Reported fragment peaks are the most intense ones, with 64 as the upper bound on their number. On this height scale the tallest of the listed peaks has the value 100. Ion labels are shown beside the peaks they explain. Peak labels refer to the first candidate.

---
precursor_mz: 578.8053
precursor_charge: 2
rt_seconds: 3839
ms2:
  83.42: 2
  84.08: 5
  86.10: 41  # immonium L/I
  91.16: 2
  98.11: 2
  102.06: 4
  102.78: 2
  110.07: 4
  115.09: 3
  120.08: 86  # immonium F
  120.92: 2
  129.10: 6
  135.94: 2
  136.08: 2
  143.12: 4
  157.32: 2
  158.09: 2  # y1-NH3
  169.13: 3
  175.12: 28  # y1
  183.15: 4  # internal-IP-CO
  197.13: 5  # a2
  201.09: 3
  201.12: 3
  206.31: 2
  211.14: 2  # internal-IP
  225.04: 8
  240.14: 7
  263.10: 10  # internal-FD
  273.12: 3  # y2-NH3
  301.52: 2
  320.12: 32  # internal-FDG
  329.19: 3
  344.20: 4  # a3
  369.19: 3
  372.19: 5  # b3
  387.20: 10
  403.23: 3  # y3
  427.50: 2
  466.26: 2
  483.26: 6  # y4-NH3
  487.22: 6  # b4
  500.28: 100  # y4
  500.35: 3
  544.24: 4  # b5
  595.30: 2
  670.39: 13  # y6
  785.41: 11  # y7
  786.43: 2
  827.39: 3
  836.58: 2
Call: [-17.0265]-QLFDGIPLDR
Estimated probability: 0.99
Chemical formula: C53H81N13O16
Theoretical neutral mass: 1155.5924 Da
Precursor mass error: +3.1 ppm
Backbone bonds with an ion: 6 of 9
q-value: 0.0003
Protein's organism: Streptomyces peucetius

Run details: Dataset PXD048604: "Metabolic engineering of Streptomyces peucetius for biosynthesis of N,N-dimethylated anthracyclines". Sampled organism(s): Streptomyces peucetius subsp. caesius. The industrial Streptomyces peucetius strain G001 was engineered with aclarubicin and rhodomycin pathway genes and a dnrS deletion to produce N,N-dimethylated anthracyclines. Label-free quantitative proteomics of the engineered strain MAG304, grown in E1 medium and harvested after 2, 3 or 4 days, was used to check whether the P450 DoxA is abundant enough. The proteins had been digested by trypsin. Fragmentation by HCD; spectra measured on Q Exactive HF.